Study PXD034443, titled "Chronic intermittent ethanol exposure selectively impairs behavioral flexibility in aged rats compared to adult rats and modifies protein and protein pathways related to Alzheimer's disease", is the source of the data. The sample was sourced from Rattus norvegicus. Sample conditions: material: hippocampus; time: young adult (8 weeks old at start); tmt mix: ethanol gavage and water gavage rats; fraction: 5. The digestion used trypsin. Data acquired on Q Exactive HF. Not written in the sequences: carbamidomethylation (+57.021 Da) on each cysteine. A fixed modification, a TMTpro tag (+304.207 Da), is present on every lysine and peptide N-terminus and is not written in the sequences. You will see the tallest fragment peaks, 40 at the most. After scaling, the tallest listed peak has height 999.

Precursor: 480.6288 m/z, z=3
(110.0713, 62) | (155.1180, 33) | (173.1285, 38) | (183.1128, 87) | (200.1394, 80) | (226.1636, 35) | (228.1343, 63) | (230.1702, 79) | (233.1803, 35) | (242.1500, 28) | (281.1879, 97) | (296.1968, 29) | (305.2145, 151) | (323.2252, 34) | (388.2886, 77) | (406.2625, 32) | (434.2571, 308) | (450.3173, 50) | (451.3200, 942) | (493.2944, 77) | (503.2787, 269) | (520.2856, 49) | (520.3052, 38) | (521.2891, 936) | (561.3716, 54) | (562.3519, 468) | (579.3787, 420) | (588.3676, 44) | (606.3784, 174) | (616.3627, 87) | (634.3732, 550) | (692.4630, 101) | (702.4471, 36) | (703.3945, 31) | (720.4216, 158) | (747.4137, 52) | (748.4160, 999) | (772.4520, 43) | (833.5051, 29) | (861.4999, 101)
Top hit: ESLNLQK
Assignment confidence: 0.99
Also possible: none close
PTMs: only the fixed ones
Calculated mass: 1438.8641 Da
Bond coverage: 6 of 6
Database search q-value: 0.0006
Protein's organism: Rattus norvegicus
Neutral mass: 1438.865 Da
Fragment annotation: 200.1394: LN-CO internal | 226.1636: y1 2+ | 228.1343: LN internal | 242.1500: LQ internal | 305.2145: intact tag | 406.2625: a1 | 434.2571: b1 | 451.3200: y1 | 493.2944: a2 | 503.2787: b2-H2O | 521.2891: b2 | 561.3716: y2-H2O | 562.3519: y2-NH3 | 579.3787: y2 | 606.3784: a3 | 616.3627: b3-H2O | 634.3732: b3 | 692.4630: y3 | 720.4216: a4 | 748.4160: b4 | 833.5051: a5 | 861.4999: b5